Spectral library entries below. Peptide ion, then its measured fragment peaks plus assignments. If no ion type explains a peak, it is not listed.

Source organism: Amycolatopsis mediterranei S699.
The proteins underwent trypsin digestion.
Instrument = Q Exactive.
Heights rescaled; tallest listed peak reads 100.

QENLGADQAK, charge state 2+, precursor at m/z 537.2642
[
84.045   22 = E-H2O immonium
84.081   19 = K-NH3 immonium
86.097   23 = L/I immonium
87.055   11 = N immonium
101.071   17 = a1
102.055   4 = E immonium
129.065   4 = internal GA
129.102   17 = y1-H2O
130.086   6 = y1-NH3
147.112   23 = y1
200.139   16 = y2-H2O
201.124   3 = y2-NH3
218.149   13 = y2
230.113   14 = a2
240.098   9 = b2-H2O
241.081   21 = b2-NH3
244.092   12 = internal EN
258.107   13 = b2
329.184   15 = y3-NH3
346.207   16 = y3
354.141   9 = b3-H2O
355.123   57 = b3-NH3
372.149   16 = b3
461.231   16 = y4
467.222   3 = b4-H2O
468.203   3 = b4-NH3
528.258   58 = parent-H2O(2+)
532.269   18 = y5
589.292   100 = y6
595.276   4 = b6-H2O
702.372   14 = y7
710.309   13 = b7-H2O
816.419   27 = y8
838.366   4 = b8-H2O
945.459   5 = y9
]
Assignment confidence: almost certain

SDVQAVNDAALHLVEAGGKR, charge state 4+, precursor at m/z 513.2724
[
143.118   54 = internal AV-CO
171.114   14 = internal AV
175.071   17 = a2
175.119   25 = y1
200.102   5 = internal QA
203.066   40 = b2
213.159   4 = internal LV
228.134   24 = internal VQ
230.076   13 = internal ND
244.650   6 = y5(2+)
251.149   7 = internal LH
274.138   5 = a3
299.170   7 = internal VQA
301.112   5 = internal NDA
302.133   15 = b3
372.152   15 = internal NDAA
417.256   19 = y4
483.776   38 = y9(2+)
488.292   24 = y5
501.229   7 = b5
540.318   8 = y10(2+)
575.835   22 = y11(2+)
611.352   31 = y12(2+)
617.338   38 = y6
668.870   43 = y13(2+)
716.403   51 = y7
725.894   100 = y14(2+)
775.423   7 = y15(2+)
775.925   9 = y15(2+) iso1
810.937   18 = y16(2+)
829.492   43 = y8
966.555   30 = y9
]
Assignment confidence: almost certain

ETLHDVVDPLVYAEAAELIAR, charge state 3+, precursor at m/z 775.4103
[
235.107   17 = internal YA
246.156   16 = y2
503.746   17 = b9(2+)
601.367   43 = y5
672.402   61 = y6
743.435   72 = y7
872.481   100 = y8
909.430   91 = b8
943.514   50 = y9
1106.572   82 = y10
1119.557   57 = b10
1205.640   18 = y11
1218.636   19 = b11
]
Assignment confidence: almost certain